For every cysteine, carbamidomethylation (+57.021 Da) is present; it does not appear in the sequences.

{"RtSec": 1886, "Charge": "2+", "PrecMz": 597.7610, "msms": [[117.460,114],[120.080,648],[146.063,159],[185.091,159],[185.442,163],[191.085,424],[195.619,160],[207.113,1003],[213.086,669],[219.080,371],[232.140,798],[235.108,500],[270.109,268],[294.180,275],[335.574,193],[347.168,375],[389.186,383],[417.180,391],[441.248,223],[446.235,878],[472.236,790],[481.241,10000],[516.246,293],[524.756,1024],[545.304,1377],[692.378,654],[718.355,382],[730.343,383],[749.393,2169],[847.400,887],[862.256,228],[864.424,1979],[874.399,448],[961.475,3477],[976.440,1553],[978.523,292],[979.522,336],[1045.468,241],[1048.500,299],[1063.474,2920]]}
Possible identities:
1. MSEENYFFK - 99%
Modifications: none
Calculated mass: 1193.5063 Da
Precursor mass error: +1.0 ppm
Bonds covered: 6 of 8
Protein: Methionine--tRNA ligase (metG, A0A0D8FYT4)
Protein positions: 154-162
Termini: one end was not made by the enzyme
Order taken from the database: N5-Y6, F8-K9
Peak annotations: Imm-F at 120.080; a2 at 191.085; b2 at 219.080; y2 at 294.180; y3 at 441.248; y5 at 718.355; y6 at 847.400; y7 at 976.440; y8-H2O at 1045.468; y8 at 1063.474

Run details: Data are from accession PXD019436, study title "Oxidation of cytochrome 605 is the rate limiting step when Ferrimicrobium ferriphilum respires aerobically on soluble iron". Sample: Ferrimicrobium acidiphilum DSM 19497. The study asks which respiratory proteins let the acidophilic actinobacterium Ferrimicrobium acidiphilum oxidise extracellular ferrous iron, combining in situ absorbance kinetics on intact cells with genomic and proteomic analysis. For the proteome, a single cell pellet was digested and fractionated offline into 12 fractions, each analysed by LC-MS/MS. Protease: trypsin. Acquisition: HCD on Orbitrap Fusion.